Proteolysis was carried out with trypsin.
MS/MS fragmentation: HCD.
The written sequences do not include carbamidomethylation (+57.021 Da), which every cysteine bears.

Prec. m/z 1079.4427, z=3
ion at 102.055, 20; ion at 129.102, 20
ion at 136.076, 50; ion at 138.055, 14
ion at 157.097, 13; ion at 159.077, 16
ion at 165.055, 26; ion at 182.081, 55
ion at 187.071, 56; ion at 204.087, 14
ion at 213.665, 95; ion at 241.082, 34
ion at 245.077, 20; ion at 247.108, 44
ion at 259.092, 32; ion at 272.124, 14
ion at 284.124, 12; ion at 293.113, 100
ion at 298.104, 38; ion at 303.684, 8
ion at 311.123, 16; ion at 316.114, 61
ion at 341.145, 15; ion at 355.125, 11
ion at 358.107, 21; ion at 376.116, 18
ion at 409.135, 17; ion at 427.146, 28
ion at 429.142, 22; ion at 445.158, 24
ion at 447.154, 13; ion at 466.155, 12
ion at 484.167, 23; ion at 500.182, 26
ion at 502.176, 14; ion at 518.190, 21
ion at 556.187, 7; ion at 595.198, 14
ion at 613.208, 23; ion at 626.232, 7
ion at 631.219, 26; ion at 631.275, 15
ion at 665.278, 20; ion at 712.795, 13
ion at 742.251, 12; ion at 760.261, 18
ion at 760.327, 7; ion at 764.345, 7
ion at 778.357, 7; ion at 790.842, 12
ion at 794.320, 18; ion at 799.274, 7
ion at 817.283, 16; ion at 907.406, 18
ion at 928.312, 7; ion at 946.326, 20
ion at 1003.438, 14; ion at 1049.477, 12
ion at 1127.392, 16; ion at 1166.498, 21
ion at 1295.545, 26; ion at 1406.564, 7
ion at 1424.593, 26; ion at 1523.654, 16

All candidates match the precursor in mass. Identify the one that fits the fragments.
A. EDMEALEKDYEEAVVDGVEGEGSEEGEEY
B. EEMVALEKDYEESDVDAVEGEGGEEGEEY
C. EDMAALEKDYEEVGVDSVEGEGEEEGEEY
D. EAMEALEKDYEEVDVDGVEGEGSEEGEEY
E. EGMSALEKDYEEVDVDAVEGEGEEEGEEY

C fits best.

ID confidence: confident
Fragment assignments: 102.055 -> a1 | 136.076 -> imm Y | 182.081 -> y1 | 245.077 -> b2 | 272.124 -> int GVD | 293.113 -> y2-H2O | 298.104 -> int EGE-H2O | 311.123 -> y2 | 316.114 -> int EGE | 358.107 -> b3-H2O | 376.116 -> b3 | 429.142 -> b4-H2O | 445.158 -> int EGEE | 447.154 -> b4 | 500.182 -> b5-H2O | 518.190 -> b5 | 626.232 -> y5 | 631.275 -> b6 | 712.795 -> b12^2+ | 760.327 -> b7 | 790.842 -> b14^2+ | 1003.438 -> b9 | 1127.392 -> y10 | 1166.498 -> b10 | 1295.545 -> b11 | 1406.564 -> b12-H2O | 1424.593 -> b12 | 1523.654 -> b13